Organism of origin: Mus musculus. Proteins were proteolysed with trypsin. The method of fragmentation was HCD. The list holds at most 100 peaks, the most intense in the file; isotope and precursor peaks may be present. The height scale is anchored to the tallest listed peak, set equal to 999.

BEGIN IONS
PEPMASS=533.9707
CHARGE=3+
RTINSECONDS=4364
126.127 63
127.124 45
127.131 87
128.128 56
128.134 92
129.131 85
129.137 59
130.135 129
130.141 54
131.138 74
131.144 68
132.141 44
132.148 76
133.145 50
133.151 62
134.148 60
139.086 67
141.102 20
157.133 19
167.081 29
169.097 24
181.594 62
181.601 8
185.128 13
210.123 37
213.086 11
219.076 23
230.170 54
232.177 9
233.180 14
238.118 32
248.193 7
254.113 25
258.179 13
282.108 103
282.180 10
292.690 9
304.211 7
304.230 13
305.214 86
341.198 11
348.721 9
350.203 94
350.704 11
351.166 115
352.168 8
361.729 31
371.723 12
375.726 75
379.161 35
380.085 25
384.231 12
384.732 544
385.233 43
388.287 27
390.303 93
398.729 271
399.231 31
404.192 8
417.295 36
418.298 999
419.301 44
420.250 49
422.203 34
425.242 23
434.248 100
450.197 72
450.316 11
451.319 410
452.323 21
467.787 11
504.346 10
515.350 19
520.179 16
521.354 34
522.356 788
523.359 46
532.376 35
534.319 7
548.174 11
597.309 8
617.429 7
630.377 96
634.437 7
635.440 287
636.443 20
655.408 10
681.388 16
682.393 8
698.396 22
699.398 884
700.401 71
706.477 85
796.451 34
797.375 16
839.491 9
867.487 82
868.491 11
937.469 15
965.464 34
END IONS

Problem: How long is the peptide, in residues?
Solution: Peptide length = 9 residues.

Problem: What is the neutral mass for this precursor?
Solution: Take the m/z, subtract 1.00728, multiply what remains by 3, and you get 1598.890 Da.

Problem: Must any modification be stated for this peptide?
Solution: Affirmative: a TMTpro tag on the N-terminus, phosphorylation on S4 and a TMTpro tag on K9.

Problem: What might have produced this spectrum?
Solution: [TMTpro]-LPDS[Phospho]PALAK[TMTpro]
Posterior probability: 99%

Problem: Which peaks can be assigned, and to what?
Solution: 418.298 b1, 699.398 b4-H3PO4, 522.356 y2, 451.319 y1, 635.440 y3, 130.135 reporter, 630.377 b3, 390.303 a1, 128.134 reporter, 127.131 reporter, 305.214 tag ion, 129.131 reporter, 706.477 y4, 867.487 b6-H3PO4, 132.148 reporter, 131.138 reporter, 700.401 b4-H3PO4+i, 131.144 reporter, 126.127 reporter, 133.151 reporter, 134.148 reporter, 129.137 reporter, 128.128 reporter, 130.141 reporter, 133.145 reporter, 523.359 y2+i, 127.124 reporter, 419.301 b1+i, 132.141 reporter, 796.451 b5-H3PO4, 965.464 b6, 380.085 int. PDS[Phospho], 169.097 int. PA, 452.323 y1+i, 636.443 y3+i, 141.102 int. PA-CO, 515.350 b2, 157.133 int. AL-CO, 797.375 b4, 937.469 a6, 185.128 int. AL, 548.174 int. PDS[Phospho]PA, 868.491 b6-H3PO4+i, 213.086 int. PD, 504.346 y2-H2O, 282.180 int. PAL, 617.429 y3-H2O

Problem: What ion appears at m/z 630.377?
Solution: The peak at m/z 630.377 is assigned to b3, which represents the first 3 residues (LPD), charge 1+.

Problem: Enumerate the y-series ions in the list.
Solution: y1, y2, y3 and y4.